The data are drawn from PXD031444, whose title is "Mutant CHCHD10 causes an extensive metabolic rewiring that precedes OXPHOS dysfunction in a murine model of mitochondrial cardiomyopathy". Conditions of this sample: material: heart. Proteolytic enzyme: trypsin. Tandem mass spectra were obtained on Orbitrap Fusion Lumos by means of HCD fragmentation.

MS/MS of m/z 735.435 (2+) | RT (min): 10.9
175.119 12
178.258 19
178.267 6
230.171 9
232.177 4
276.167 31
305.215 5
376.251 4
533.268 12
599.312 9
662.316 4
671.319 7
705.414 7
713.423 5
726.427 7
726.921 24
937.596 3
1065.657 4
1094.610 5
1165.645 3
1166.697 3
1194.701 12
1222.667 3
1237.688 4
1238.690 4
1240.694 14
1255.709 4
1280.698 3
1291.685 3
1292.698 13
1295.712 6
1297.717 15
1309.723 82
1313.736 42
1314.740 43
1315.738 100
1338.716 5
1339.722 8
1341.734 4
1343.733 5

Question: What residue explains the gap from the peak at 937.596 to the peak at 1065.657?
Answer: That is a gap of 128.061, so it matches glutamine (Q) (residue mass 128.059).

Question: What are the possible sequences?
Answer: [TMTpro]-AK[TMTpro]EQETR [99%]

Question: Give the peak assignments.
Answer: y1 = 175.119, y2 = 276.167, intact tag = 305.215, b1 = 376.251, y4 = 533.268, y5 = 662.316, precursor-H2O++ = 726.427, precursor-NH3++ = 726.921, b3 = 937.596, b4 = 1065.657, y6 = 1094.610, a5 = 1166.697, b5 = 1194.701

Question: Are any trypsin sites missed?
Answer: 1 missed, following K2.

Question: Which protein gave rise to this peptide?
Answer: Titin (Ttn, A2ASS6), residues 531 to 537.

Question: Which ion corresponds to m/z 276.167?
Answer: It is y2 at m/z 276.167: the last 2 residues (TR), charge 1+.